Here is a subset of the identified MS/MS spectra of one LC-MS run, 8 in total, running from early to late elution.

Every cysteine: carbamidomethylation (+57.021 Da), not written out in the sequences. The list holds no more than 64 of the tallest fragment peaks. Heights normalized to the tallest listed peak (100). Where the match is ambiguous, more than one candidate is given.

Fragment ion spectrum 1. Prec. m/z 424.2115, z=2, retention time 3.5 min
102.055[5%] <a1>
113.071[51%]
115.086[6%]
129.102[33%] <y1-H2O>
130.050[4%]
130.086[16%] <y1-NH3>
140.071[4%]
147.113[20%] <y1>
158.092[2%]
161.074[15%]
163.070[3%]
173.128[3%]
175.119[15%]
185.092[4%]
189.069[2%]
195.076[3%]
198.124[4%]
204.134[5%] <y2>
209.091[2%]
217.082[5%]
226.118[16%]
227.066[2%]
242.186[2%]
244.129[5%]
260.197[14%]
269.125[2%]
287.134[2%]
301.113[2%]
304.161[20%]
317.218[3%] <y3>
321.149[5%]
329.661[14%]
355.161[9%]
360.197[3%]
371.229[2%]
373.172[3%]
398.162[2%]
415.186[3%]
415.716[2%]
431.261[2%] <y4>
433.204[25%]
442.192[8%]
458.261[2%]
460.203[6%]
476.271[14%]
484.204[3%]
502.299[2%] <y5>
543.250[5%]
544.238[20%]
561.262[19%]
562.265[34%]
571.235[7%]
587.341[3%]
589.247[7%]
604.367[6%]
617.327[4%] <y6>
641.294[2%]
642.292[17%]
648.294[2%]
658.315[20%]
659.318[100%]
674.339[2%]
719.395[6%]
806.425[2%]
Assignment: ETDANLGK - good
Modifications: none | Elemental formula: C34H58N10O15 | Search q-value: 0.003

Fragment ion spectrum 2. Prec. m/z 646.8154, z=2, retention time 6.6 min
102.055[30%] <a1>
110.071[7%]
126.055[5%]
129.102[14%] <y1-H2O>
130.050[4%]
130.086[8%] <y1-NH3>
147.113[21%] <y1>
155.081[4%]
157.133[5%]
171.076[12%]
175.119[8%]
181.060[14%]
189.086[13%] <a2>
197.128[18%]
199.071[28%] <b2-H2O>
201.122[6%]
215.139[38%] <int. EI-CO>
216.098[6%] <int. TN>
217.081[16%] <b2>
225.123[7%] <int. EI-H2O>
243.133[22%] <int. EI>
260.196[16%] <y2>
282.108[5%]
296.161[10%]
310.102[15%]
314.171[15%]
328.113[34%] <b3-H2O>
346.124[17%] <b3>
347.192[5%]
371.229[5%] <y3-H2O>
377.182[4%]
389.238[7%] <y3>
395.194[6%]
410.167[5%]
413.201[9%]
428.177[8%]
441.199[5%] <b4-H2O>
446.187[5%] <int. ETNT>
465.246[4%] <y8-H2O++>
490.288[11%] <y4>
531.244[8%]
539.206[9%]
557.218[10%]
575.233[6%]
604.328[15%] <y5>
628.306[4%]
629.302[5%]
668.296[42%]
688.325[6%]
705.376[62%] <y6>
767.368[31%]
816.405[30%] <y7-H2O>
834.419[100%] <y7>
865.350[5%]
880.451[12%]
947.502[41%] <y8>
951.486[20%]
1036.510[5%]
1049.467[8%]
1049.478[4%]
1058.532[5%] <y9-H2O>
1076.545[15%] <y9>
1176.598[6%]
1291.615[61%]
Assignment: ESEIETNTELK - firm
Modifications: none | Elemental formula: C53H89N13O24 | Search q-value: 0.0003

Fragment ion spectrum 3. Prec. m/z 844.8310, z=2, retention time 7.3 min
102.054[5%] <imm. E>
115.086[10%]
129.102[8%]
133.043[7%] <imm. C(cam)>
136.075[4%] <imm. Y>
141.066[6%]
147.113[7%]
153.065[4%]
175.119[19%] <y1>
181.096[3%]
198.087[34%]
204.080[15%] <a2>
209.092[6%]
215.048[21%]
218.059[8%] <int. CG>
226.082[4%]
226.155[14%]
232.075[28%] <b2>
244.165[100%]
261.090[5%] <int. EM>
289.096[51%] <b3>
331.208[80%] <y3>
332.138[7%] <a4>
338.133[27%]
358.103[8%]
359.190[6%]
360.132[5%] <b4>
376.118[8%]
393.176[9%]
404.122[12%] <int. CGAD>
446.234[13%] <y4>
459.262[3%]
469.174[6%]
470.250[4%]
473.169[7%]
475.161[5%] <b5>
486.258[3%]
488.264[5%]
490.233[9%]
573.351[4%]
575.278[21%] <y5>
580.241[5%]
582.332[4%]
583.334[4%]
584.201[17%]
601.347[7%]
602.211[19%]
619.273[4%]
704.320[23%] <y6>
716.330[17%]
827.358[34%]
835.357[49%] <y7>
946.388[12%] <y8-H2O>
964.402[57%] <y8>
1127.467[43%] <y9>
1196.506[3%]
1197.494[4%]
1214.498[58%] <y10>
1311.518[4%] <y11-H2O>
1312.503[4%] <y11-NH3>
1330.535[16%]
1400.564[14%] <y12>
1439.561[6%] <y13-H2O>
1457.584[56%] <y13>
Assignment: ACGADSYEMEEDGVR - firm
Modifications: only the fixed ones | Elemental formula: C66H101N19O29S2 | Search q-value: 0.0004

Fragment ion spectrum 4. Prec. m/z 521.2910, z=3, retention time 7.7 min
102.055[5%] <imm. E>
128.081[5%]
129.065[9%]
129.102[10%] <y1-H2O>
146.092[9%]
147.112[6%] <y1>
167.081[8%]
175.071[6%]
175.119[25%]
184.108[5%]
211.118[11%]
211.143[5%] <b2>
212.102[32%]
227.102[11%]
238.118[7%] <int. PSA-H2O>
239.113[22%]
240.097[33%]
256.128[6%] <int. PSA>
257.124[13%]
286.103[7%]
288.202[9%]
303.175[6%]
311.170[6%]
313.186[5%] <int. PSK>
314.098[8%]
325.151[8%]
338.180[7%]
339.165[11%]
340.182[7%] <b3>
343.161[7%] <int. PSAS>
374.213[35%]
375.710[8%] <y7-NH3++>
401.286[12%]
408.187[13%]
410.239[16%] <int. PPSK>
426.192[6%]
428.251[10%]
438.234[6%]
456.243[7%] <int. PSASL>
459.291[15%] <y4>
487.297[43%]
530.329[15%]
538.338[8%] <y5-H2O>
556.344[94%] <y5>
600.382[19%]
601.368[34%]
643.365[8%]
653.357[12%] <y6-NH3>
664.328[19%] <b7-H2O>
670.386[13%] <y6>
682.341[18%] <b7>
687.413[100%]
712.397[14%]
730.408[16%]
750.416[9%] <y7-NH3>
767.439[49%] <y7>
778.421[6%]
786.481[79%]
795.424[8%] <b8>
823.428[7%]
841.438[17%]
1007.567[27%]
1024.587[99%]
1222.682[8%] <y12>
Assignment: LPEPSASLPNPPSKK - firm
Modifications: none | Elemental formula: C70H116N18O22 | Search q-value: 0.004
Apparently also in the isolation window: QQVSLLAQR (2+), giving 175.119 y1, 257.124 b2, 303.175 y2, 374.213 y3, 487.297 y4, 600.382 y5, 687.413 y6, 786.481 y7

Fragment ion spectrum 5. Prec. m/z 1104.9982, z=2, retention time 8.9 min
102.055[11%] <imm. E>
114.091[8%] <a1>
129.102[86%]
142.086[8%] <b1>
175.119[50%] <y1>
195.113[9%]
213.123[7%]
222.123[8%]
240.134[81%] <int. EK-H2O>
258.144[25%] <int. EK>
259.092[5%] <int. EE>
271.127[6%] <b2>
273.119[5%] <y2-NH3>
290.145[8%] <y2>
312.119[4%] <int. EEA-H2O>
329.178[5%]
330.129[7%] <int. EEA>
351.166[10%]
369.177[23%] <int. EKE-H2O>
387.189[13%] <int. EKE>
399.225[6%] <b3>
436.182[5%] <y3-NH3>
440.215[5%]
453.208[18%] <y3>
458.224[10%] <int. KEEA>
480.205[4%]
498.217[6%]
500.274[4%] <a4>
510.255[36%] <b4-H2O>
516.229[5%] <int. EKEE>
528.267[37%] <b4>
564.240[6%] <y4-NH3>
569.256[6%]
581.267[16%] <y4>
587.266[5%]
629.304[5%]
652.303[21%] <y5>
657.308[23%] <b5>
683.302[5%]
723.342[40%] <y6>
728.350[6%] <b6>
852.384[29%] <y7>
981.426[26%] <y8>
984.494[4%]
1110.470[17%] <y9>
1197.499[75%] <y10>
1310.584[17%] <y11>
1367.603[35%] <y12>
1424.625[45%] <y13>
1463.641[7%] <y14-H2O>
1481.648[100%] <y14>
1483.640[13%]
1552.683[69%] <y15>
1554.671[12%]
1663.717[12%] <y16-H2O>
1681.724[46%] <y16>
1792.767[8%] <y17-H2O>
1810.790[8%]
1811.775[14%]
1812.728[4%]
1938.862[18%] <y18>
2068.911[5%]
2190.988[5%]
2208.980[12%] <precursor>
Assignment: (+42.01)-VEKEEAGGGISEEEAAQYDR - firm
Modifications: acetylation on the N-terminus | Elemental formula: C91H141N25O39 | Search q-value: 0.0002

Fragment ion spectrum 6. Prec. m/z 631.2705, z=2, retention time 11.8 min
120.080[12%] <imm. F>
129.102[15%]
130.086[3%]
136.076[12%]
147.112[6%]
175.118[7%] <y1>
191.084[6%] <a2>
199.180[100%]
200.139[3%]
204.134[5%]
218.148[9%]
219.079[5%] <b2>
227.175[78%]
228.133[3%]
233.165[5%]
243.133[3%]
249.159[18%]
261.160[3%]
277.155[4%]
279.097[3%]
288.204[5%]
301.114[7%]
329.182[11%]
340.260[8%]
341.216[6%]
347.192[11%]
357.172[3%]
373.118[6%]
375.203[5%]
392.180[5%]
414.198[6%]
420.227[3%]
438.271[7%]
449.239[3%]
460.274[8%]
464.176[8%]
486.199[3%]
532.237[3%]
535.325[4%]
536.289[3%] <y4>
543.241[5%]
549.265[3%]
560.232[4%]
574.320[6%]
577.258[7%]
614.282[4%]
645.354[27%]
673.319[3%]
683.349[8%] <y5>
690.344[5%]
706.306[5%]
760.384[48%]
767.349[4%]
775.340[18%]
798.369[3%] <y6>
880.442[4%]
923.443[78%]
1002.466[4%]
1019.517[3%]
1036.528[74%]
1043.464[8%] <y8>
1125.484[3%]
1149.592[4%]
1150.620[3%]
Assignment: M(+15.99)ANMDFVFDR - good
Modifications: oxidation on M1 | Elemental formula: C54H80N14O17S2 | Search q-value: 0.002
Apparently also in the isolation window: LLLYDANIEAK (2+), giving 147.112 y1, 218.148 y2, 227.175 b2, 340.260 b3, 347.192 y3, 460.274 y4, 574.320 y5, 645.354 y6, 760.384 y7, 923.443 y8, 1036.528 y9

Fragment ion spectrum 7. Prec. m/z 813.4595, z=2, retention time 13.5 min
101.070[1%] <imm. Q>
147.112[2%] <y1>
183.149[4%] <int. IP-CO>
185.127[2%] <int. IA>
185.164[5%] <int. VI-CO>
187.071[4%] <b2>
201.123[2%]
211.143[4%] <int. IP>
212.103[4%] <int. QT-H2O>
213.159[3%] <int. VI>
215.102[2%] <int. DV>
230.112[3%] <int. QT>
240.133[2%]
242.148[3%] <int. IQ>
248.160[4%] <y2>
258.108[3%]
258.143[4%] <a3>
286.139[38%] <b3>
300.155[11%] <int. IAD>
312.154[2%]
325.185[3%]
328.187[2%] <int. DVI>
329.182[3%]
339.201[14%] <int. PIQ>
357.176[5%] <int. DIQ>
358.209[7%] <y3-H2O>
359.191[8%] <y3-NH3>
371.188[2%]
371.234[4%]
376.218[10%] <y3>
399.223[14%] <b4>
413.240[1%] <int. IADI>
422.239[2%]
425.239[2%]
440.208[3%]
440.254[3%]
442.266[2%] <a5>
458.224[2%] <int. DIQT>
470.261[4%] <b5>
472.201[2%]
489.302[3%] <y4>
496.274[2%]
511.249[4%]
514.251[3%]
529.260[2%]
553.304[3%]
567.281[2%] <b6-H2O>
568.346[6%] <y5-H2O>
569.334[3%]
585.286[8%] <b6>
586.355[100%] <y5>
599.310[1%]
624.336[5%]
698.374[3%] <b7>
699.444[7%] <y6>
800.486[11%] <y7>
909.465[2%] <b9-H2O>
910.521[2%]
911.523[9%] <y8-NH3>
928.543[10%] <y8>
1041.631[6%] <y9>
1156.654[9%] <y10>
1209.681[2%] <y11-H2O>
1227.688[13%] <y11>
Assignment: ADVIADIQTIPIQTK - firm
Modifications: none | Elemental formula: C72H124N18O24 | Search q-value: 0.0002

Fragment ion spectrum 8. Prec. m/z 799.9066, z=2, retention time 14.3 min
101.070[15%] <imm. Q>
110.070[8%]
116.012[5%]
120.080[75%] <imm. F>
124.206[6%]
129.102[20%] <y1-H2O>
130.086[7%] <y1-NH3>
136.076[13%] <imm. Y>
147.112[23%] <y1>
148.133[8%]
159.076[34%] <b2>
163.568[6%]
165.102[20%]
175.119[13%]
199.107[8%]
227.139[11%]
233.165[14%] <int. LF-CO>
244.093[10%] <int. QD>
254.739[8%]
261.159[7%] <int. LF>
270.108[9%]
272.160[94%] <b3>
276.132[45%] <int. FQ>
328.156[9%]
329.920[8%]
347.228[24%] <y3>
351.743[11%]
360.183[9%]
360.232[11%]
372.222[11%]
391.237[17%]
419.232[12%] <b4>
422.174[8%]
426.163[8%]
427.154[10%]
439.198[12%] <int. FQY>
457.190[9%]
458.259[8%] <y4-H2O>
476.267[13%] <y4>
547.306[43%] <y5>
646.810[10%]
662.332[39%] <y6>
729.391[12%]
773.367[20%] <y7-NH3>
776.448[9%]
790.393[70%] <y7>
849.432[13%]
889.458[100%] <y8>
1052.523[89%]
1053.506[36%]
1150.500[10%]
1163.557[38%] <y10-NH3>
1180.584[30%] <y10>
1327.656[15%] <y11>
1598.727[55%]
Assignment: TGLFQYVQDAESLK - firm
Modifications: none | Elemental formula: C72H111N17O24 | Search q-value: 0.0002

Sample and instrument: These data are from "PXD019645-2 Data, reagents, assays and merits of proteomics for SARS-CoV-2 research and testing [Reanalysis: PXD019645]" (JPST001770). Protease for the digest: trypsin. Instrument of acquisition: Orbitrap Fusion Lumos.